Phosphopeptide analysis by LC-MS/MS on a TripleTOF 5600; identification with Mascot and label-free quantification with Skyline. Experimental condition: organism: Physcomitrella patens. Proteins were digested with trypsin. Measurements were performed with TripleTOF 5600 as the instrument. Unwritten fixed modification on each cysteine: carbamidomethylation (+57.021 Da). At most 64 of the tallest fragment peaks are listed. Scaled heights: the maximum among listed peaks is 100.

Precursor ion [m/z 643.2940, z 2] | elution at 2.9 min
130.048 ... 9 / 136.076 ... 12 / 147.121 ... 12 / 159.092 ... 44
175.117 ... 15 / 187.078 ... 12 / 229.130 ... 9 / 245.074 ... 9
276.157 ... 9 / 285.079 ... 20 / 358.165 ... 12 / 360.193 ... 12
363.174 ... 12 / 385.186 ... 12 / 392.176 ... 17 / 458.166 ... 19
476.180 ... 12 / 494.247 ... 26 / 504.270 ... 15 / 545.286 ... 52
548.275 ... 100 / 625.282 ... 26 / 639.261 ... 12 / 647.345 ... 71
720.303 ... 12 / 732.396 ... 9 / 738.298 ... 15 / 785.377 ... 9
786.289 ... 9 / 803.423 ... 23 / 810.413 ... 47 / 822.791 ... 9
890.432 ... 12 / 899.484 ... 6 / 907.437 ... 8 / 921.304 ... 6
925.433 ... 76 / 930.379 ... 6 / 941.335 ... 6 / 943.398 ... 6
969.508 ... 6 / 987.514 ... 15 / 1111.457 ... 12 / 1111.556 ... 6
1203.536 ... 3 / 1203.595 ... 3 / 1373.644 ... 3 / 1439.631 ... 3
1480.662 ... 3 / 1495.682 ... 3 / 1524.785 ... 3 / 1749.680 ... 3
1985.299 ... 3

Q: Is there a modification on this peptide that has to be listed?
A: No, nothing to report.

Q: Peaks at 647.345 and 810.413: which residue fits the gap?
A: It works out to 163.068, which fits tyrosine (Y) (residue mass 163.063).

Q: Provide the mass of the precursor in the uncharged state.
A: Computed: 1284.573 Da. Method: (m/z − 1.00728) × 2.

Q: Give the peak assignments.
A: 136.076 [imm(Y)] | 159.092 [imm(W)] | 175.117 [y1] | 360.193 [y3] | 458.166 [b4-H2O] | 476.180 [b4] | 548.275 [y5] | 647.345 [y6] | 720.303 [b6-H2O] | 738.298 [b6] | 810.413 [y7] | 907.437 [y8-H2O] | 925.433 [y8] | 1111.457 [b10]

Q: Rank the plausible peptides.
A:
1. SSWDYVSTGQR (99%)

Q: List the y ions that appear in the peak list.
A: y1, y3, y5, y6, y7 and y8.

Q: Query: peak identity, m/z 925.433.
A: The annotation at m/z 925.433 is y8, which stands for the last 8 residues (DYVSTGQR), charge 1+.

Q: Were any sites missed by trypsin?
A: Zero.

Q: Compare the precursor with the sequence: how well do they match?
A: Calc. m/z 643.2940, error 0.0 ppm.